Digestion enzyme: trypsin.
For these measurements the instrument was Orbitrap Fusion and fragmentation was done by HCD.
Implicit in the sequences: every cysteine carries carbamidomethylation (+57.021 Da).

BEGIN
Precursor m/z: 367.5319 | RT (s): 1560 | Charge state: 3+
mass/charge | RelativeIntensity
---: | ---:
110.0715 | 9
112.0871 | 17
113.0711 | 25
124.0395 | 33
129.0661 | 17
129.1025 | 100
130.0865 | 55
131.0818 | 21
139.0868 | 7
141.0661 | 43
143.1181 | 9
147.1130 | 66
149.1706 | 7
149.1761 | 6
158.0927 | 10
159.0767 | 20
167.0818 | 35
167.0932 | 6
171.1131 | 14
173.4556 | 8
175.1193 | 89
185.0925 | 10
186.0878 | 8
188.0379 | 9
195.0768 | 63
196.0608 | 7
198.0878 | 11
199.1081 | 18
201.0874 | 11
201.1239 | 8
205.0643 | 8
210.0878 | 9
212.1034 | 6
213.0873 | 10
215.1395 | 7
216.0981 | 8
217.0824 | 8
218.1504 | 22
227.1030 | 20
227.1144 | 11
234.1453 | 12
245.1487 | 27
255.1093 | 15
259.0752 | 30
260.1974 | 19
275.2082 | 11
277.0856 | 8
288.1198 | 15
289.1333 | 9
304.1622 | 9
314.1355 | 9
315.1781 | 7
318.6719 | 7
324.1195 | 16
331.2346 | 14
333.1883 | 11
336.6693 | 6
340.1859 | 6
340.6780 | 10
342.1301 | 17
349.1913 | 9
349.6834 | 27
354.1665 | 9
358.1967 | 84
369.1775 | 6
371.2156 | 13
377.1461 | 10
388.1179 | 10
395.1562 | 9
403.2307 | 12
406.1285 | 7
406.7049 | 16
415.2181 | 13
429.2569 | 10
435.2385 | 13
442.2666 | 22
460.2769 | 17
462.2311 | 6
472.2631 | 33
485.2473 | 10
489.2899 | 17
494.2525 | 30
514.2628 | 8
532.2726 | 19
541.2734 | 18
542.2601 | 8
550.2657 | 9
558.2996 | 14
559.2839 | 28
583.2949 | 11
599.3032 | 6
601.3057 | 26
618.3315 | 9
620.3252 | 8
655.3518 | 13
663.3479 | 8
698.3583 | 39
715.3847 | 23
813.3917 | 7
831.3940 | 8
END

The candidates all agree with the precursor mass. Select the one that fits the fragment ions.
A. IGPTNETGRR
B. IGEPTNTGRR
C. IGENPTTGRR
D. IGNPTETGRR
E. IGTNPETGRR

Final answer: E, IGTNPETGRR. Matched b and y fragment ions: 6 for A, 5 for B, 5 for C, 6 for D and 9 for E.

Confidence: confident
Interpreted peaks: 112.0871 -> imm R-NH3 | 143.1181 -> a2 | 158.0927 -> y1-NH3 | 171.1131 -> b2 | 175.1193 -> y1 | 245.1487 -> y4++ | 288.1198 -> int ETG | 315.1781 -> int TGR | 349.1913 -> y6-H2O++ | 349.6834 -> y6-NH3++ | 358.1967 -> y6++ | 369.1775 -> b4-NH3 | 371.2156 -> y3-NH3 | 406.7049 -> y7-NH3++ | 415.2181 -> y7++ | 472.2631 -> y4-NH3 | 485.2473 -> y9-H2O++ | 489.2899 -> y4 | 494.2525 -> y9++ | 541.2734 -> int PETGR | 601.3057 -> y5-NH3 | 618.3315 -> y5 | 698.3583 -> y6-NH3 | 715.3847 -> y6